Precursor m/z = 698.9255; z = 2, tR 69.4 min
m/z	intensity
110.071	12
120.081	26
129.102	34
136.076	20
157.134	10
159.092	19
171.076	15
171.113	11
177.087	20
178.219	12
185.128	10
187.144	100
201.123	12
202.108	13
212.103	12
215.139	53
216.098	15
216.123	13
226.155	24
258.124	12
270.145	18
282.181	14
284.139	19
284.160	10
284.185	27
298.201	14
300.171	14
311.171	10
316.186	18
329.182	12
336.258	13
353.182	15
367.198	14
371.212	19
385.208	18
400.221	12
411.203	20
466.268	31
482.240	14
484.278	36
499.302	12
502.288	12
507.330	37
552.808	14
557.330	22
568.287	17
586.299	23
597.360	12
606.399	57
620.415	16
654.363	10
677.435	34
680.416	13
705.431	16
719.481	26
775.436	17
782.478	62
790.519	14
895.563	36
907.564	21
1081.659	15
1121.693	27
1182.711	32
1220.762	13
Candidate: TITSVLPKPALVAS (confidence 0.99)
Molecular formula: C64H113N15O19
Explained intensity: 43%
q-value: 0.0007
Protein match: Carbamoyl-phosphate synthase [ammonia], mitochondrial (CPS1, P31327)
Location: 405-418
Taxon: Homo sapiens
Fragment assignments: {"a2": 187.144, "y8": 782.478, "internal-PKPALV": 606.399, "b2": 215.139, "internal-PKPAL": 507.330, "y9": 895.563, "b5-18": 484.278, "y12": 1182.711, "b11": 1121.693, "y6": 557.330, "y2": 177.087, "b3": 316.186, "b4-18": 385.208, "y11": 1081.659, "internal-PAL": 282.181, "b12": 1220.762, "b5": 502.288, "b6-18": 597.360}

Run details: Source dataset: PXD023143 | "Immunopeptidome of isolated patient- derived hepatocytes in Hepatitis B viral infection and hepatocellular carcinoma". The biological source of the sample is Homo sapiens. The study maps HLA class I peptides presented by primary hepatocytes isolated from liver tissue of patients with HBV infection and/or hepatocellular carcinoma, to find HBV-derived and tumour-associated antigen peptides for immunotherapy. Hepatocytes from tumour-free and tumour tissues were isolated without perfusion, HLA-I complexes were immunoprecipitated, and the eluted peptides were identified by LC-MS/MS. Sample details: extract: HLA-I bound peptides (immunoprecipitation). These peptides were analyzed without prior protease digestion. Mass spectrometer: Orbitrap Fusion Lumos. Fragmentation method: HCD.